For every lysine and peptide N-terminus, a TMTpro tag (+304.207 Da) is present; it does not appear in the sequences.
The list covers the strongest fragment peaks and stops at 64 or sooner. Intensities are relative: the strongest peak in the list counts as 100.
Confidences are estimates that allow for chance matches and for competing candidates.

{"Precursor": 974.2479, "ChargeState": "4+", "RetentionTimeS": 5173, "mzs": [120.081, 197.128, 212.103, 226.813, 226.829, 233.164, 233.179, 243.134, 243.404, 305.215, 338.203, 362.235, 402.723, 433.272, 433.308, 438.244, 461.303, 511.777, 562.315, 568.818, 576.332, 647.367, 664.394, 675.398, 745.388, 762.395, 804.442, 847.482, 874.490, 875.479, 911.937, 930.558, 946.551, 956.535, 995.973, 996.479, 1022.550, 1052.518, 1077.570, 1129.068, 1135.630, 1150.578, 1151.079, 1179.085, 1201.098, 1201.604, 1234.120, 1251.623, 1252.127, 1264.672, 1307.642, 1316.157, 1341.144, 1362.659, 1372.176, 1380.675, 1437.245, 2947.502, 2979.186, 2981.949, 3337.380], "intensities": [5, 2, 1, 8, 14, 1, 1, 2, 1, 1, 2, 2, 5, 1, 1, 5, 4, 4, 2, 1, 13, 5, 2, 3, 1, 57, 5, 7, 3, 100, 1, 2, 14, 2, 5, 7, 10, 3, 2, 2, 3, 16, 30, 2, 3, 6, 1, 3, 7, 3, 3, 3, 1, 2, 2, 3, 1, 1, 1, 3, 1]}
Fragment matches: 1077.570: y9, 911.937: y15²⁺, 995.973: y17²⁺ +PA, 1052.518: y18²⁺ +L, 1150.578: y20²⁺ +PV, 1201.098: y21²⁺ +T, 1251.623: y22²⁺ +T, 433.272: b1 +Q, 562.315: b2 +E, 675.398: b3 +L, 804.442: b4 +E, 875.479: b5 +A, 1022.550: b6 +F, 1135.630: b7 +I, 1264.672: b8 +E, 847.482: a5, 197.128: int PV, 243.134: int EL, 120.081: imm(F), 305.215: tag ion, 996.479: y17²⁺ M+1, 1151.079: y20²⁺ M+1, 1201.604: y21²⁺ M+1, 1252.127: y22²⁺ M+1
Peptide call: QELEAFIEQTTPVLPASEEERDTQPTLSFQR (0.99)
Formula: C164[13C]7H270N42[15N]2O59 | Theoretical neutral mass: 3892.9655 Da | Mass error: -0.8 ppm | Matched intensity: 56% | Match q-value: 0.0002

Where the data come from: Protease used: trypsin. Run on Orbitrap Fusion Lumos.